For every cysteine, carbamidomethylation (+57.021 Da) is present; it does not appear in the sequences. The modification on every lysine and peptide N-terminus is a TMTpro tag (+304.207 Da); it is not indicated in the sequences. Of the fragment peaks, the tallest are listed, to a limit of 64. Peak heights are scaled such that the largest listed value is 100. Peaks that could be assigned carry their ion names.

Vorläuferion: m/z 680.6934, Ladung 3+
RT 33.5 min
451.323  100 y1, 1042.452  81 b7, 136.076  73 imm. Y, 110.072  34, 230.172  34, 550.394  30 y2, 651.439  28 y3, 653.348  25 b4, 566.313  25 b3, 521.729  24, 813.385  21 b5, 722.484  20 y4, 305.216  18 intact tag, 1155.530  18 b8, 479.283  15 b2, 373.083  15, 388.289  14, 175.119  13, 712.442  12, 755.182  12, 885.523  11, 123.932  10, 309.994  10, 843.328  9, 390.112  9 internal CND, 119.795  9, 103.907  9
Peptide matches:
1. SSSSCNDLYATVK | 0.99
Calculated mass: 2039.0491 Da; Mass error: +4.6 ppm; Cleavages seen: 10 of 12; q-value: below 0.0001; Precursor neutral mass: 2039.058 Da; Order taken from the database: S1-S2, N6-D7

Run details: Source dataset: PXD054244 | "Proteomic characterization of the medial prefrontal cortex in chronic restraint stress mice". The material is from Mus musculus. Digestion: trypsin. The spectra were recorded on Orbitrap Fusion Lumos.